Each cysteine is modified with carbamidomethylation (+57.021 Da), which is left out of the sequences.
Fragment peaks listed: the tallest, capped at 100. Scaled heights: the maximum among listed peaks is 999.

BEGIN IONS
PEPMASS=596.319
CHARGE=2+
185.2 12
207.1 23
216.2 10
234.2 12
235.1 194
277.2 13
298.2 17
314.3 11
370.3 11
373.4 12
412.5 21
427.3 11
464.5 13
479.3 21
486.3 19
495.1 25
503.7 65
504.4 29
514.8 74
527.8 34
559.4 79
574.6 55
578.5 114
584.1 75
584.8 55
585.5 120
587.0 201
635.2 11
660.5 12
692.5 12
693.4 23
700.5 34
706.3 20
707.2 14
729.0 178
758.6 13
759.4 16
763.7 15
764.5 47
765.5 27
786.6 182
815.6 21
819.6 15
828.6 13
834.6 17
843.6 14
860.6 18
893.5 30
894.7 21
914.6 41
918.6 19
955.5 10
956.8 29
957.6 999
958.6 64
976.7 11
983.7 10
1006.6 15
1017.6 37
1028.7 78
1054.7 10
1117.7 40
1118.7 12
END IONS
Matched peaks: {"559.4": "y4+", "503.7": "y8++", "1017.6": "b9+", "235.1": "b5-NH3++ or b5-H2O++", "587.0": "p-H2O++"}
Best candidate: KGDKGM(+15.99)WVVR 98%
Chemical formula: C52H86N16O14S; Cleavages seen: 3 of 9; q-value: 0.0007; Species: Staphylococcus aureus; Precursor neutral mass: 1190.623 Da

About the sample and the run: Taxon: Staphylococcus aureus subsp. aureus str. Newman. Experimental condition: strain: Newman; material: cells; medium: chemically defined medium without methionine; treatment: methionine addition after methionine deprivation; dose: 10 mM methionine. Protease: trypsin. Expect fragment mass errors of up to 0.5 m/z.